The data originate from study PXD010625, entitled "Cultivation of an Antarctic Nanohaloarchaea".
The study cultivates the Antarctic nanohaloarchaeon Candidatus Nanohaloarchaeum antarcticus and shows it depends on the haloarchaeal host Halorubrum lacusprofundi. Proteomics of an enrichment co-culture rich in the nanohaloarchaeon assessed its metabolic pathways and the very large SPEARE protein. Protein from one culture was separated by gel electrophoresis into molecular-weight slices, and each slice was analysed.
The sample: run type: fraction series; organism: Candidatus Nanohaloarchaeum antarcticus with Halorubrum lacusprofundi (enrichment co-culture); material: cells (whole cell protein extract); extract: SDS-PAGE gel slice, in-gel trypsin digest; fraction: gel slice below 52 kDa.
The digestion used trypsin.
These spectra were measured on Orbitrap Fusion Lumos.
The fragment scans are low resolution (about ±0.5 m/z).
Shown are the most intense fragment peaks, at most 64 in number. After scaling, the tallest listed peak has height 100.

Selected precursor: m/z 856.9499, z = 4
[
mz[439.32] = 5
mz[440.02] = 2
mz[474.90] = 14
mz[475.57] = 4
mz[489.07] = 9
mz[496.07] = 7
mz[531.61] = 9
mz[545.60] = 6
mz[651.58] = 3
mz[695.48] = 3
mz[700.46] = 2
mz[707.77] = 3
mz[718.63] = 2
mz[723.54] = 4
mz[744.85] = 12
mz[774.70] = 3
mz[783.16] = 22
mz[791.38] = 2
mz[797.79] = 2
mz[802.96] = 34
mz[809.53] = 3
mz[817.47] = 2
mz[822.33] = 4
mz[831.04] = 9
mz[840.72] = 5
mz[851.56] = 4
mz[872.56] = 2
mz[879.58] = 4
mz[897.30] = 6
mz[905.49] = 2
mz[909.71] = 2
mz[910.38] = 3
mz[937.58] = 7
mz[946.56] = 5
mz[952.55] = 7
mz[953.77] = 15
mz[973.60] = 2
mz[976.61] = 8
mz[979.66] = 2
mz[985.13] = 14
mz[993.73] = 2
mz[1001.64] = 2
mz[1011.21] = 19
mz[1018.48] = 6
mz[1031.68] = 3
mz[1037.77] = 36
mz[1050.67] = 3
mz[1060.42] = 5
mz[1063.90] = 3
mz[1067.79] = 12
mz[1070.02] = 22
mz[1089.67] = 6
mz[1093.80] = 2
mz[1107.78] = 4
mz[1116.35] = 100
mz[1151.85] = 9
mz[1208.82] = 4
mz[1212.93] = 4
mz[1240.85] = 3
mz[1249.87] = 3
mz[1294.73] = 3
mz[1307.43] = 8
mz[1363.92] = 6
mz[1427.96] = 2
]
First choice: [+57.0215]-LPGVVQLDMLAPLDLLDERGLGDATREQYGL
Confidence: outside chance
Alternative assignments: LPGVVQLD[+57.0215]MLAPLDLLDERGLGDATREQYGL (outside chance); LPGVVQLDM[+57.0215]LAPLDLLDERGLGDATREQYGL (outside chance)
Positional isomers that this scan does not fully resolve.
Neutral mass: 3423.770 Da
Fragment annotation under the best match:
m/z 1116.35: y20++
m/z 783.16: y14++
m/z 1011.21: y18++
m/z 953.77: y17++
m/z 1067.79: y19++
m/z 744.85: y20+++
m/z 1151.85: y21++
m/z 937.58: y8
m/z 879.58: b8
m/z 651.58: b6